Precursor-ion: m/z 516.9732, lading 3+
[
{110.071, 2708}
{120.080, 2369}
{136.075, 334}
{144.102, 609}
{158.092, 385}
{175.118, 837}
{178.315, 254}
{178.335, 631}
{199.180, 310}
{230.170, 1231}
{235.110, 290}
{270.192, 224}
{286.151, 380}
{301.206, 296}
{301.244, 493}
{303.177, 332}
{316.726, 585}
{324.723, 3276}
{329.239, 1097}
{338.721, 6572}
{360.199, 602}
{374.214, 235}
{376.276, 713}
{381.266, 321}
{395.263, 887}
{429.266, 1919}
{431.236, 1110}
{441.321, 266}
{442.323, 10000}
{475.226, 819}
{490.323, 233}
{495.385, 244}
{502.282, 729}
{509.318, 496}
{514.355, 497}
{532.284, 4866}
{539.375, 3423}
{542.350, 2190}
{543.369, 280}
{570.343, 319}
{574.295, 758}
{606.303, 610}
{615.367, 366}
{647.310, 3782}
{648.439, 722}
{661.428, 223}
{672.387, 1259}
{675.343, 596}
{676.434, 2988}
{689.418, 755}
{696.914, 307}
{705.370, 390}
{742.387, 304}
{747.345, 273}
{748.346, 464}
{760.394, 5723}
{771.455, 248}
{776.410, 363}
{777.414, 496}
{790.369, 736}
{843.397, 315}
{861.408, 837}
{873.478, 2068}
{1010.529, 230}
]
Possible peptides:
#1 (tmt)-VLPHILDTGAAGR (99%)
Bonds covered: 11 of 12
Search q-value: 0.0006
Organism: Homo sapiens
Cleavage: one end was not made by the enzyme
Order not shown by the fragments: A11-G12
Fragment assignments:
[
{110.071, 2708} (imm(H))
{120.080, 2369} (none)
{136.075, 334} (none)
{144.102, 609} (none)
{158.092, 385} (y1-17)
{175.118, 837} (y1)
{178.315, 254} (none)
{178.335, 631} (none)
{199.180, 310} (none)
{230.170, 1231} (cleaved tag)
{235.110, 290} (none)
{270.192, 224} (none)
{286.151, 380} (y3-17)
{301.206, 296} (none)
{301.244, 493} (a1)
{303.177, 332} (y3)
{316.726, 585} (none)
{324.723, 3276} (none)
{329.239, 1097} (b1)
{338.721, 6572} (b4^2)
{360.199, 602} (none)
{374.214, 235} (y4)
{376.276, 713} (none)
{381.266, 321} (none)
{395.263, 887} (b5^2)
{429.266, 1919} (none)
{431.236, 1110} (y5)
{441.321, 266} (none)
{442.323, 10000} (b2)
{475.226, 819} (none)
{490.323, 233} (none)
{495.385, 244} (none)
{502.282, 729} (none)
{509.318, 496} (b7^2)
{514.355, 497} (none)
{532.284, 4866} (y6)
{539.375, 3423} (b3)
{542.350, 2190} (none)
{543.369, 280} (none)
{570.343, 319} (none)
{574.295, 758} (none)
{606.303, 610} (none)
{615.367, 366} (none)
{647.310, 3782} (y7)
{648.439, 722} (a4)
{661.428, 223} (none)
{672.387, 1259} (none)
{675.343, 596} (none)
{676.434, 2988} (b4)
{689.418, 755} (none)
{696.914, 307} (none)
{705.370, 390} (none)
{742.387, 304} (y8-18)
{747.345, 273} (none)
{748.346, 464} (none)
{760.394, 5723} (y8)
{771.455, 248} (none)
{776.410, 363} (none)
{777.414, 496} (none)
{790.369, 736} (none)
{843.397, 315} (none)
{861.408, 837} (none)
{873.478, 2068} (y9)
{1010.529, 230} (y10)
]

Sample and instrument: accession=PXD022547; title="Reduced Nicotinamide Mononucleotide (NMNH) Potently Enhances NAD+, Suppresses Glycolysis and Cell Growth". Sample: Homo sapiens. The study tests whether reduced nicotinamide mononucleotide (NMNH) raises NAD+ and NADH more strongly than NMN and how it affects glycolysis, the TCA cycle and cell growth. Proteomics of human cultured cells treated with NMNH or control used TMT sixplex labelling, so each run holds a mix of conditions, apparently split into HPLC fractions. Conditions of this sample: material: cultured cells. Cleavage enzyme: trypsin. Recorded with HCD fragmentation (instrument: Orbitrap Fusion Lumos).